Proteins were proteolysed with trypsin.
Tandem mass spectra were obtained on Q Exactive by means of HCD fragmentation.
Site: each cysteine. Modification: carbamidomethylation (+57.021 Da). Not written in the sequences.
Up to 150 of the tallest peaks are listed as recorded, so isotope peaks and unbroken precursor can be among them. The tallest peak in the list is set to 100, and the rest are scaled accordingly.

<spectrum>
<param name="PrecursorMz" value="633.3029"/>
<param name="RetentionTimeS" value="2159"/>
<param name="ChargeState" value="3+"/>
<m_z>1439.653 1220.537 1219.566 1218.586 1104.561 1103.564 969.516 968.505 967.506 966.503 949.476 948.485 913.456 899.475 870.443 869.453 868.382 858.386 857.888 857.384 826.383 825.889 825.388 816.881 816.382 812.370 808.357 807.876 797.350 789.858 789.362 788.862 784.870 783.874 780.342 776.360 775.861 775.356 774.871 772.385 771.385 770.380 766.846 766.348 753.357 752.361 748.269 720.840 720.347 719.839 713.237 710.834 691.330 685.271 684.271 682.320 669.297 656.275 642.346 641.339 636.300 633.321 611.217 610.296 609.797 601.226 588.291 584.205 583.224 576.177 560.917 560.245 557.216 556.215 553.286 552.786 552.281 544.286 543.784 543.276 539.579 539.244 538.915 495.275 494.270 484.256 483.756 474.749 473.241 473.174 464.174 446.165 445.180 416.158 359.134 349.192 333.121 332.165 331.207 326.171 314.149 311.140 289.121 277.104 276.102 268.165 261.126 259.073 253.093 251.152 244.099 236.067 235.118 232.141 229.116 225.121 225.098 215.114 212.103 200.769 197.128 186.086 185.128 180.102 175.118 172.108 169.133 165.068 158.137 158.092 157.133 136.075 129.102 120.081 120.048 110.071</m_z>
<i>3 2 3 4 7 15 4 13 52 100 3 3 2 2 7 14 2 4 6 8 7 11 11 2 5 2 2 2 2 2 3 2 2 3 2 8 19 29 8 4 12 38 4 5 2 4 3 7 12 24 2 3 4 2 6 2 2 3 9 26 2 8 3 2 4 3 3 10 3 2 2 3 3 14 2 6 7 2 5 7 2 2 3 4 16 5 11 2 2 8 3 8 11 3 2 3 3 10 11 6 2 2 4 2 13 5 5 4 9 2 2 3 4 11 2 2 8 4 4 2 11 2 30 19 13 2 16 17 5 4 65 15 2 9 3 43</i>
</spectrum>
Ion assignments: imm. H = 110.071, imm. F = 120.081, imm. Y = 136.075, a2 = 157.133, y1-NH3 = 158.092, a2 M+1 = 158.137, internal-PV-CO = 169.133, y1 = 175.118, b2 = 185.128, internal-QG = 186.086, internal-PV = 197.128, y2-NH3 = 215.114, internal-DH-CO = 225.098, internal-VE = 229.116, y2 = 232.141, internal-HP = 235.118, internal-DH = 253.093, internal-LM(ox) = 261.126, b3-CH4SO = 268.165, internal-M(ox)Q = 276.102, internal-M(ox)Q M+1 = 277.104, internal-FY = 311.140, b3-H2O = 314.149, internal-PVE = 326.171, y3 = 331.207, b3 = 332.165, internal-M(ox)QG = 333.121, internal-YDH = 416.158, internal-QGYD = 464.174, internal-GYDH = 473.174, internal-PVEF = 473.241, y8-H2O++ = 474.749, y8++ = 483.756, y8++ M+1 = 484.256, y4 = 494.270, y4 M+1 = 495.275, y9-H2O++ = 543.276, y9++ = 552.281, y9++ M+1 = 552.786, y9++ M+2 = 553.286, y10++ = 609.797, y10++ M+1 = 610.296, internal-PVEFY = 636.300, y5 = 641.339, y5 M+1 = 642.346, y11-H2O++ = 682.320, y11++ = 691.330, y12-H2O++ = 710.834, y12++ = 719.839, y12++ M+1 = 720.347, y6-H2O = 752.361, y6 = 770.380, y6 M+1 = 771.385, y6 M+2 = 772.385, y13-H2O++ = 774.871, y13++ = 783.874, y14-CH4SO++ = 825.388, y14-CH4SO++ M+1 = 825.889, y14++ = 857.384, y14++ M+1 = 857.888, y14++ M+2 = 858.386, y7 = 869.453, y8-H2O = 948.485, y8-NH3 = 949.476, y8 = 966.503, y8 M+1 = 967.506, y8 M+2 = 968.505, y8 M+3 = 969.516, y9 = 1103.564, y9 M+1 = 1104.561, y10 = 1218.586
Peptide: ALM(ox)QGYDHPVEFYVGR
Reliability: high
Lower-ranked matches: none in contention
Monoisotopic mass: 1896.8829 Da
Error: +2.1 ppm
Matched intensity: 72%
Bonds covered: 14 of 15
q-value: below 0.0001
Precursor neutral mass: 1896.887 Da
Residues whose order the peaks leave open: A1-L2